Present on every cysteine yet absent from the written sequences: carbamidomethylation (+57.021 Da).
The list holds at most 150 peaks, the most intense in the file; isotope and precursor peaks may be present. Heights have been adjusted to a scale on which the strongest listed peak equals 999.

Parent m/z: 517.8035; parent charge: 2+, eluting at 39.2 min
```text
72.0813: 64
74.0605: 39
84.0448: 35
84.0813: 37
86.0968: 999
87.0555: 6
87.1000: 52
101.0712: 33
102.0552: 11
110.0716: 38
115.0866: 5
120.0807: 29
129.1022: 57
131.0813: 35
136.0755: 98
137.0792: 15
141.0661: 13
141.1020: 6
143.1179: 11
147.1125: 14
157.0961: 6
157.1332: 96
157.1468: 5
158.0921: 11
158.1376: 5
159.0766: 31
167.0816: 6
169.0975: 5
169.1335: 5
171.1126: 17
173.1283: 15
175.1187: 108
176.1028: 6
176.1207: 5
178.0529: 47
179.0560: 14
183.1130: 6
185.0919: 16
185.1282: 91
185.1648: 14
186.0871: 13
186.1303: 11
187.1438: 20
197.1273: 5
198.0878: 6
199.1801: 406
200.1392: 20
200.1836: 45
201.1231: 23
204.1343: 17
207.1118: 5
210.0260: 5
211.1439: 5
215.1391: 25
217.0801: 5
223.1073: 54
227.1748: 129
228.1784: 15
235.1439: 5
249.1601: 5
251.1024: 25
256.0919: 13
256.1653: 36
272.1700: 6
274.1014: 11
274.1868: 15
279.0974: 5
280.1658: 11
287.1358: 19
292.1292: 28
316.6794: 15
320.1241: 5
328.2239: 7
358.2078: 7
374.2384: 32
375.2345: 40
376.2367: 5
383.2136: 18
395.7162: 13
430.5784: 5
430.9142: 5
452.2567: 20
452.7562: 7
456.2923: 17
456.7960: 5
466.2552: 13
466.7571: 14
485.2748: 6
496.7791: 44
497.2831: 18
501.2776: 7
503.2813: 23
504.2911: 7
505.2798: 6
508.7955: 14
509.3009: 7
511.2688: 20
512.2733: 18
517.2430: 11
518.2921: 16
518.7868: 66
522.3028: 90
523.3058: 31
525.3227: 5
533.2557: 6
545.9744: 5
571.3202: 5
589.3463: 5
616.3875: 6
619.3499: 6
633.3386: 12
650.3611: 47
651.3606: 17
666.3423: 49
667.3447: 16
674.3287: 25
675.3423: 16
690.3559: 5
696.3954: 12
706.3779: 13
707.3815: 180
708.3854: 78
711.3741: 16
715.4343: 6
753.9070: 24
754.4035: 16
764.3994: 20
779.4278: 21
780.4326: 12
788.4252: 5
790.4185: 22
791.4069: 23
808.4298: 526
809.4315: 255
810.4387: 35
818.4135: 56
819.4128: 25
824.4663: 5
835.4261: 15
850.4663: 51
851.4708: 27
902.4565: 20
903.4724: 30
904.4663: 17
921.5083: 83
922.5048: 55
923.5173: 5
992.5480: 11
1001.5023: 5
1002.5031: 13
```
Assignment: LLTGQFTVR
Match confidence: firm, 99%
Runners-up: n/a
PTMs: none; Molecular formula: C47H79N13O13; Theoretical neutral mass: 1033.5920 Da; Precursor mass error: +0.4 ppm; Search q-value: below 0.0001; From protein: Cytochrome P450 (RAM_03335, A0A9R0U625); Organism: Amycolatopsis mediterranei; Stretches of unproven order: none
Matched peaks: 86.0968 -> immonium L/I | 808.4298 -> y7 | 199.1801 -> a2 | 809.4315 -> y7 13C | 707.3815 -> y6 | 227.1748 -> b2 | 175.1187 -> y1 | 522.3028 -> y4 | 921.5083 -> y8 | 708.3854 -> y6 13C | 72.0813 -> immonium V | 922.5048 -> y8 13C | 87.1000 -> immonium L/I 13C | 650.3611 -> y5 | 200.1836 -> a2 13C | 375.2345 -> y3 | 74.0605 -> immonium T | 84.0448 -> immonium Q-NH3 | 131.0813 -> int. TG-CO | 810.4387 -> y7 13C2 | 101.0712 -> immonium Q | 523.3058 -> y4 13C | 159.0766 -> int. TG | 120.0807 -> immonium F | 215.1391 -> int. LT | 791.4069 -> y7-NH3 | 201.1231 -> int. TV | 790.4185 -> y7-H2O | 187.1438 -> int. LT-CO | 452.2567 -> y8-H2O²⁺ | 287.1358 -> int. TGQ | 651.3606 -> y5 13C | 274.1868 -> y2 | 228.1784 -> b2 13C | 316.6794 -> y5-H2O²⁺ | 173.1283 -> int. TV-CO | 508.7955 -> p-H2O²⁺ | 395.7162 -> y7-H2O²⁺ | 186.0871 -> int. GQ | 141.0661 -> int. TG-H2O | 633.3386 -> y5-NH3 | 158.0921 -> y1-NH3 | 358.2078 -> y3-NH3 | 504.2911 -> y4-H2O | 452.7562 -> y8-H2O²⁺ 13C | 328.2239 -> b3 | 509.3009 -> p-H2O²⁺ 13C | 183.1130 -> int. TV-H2O | 505.2798 -> y4-NH3 | 176.1207 -> y1 13C | 690.3559 -> y6-NH3 | 197.1273 -> int. LT-H2O | 376.2367 -> y3 13C

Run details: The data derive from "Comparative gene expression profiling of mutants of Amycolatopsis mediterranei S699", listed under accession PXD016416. The material is from Amycolatopsis mediterranei S699. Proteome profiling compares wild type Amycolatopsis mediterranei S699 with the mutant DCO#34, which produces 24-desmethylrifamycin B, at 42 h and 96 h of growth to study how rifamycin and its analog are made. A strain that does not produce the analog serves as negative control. Experimental condition: material: cells. The proteins had been digested by trypsin. These spectra were measured on Q Exactive.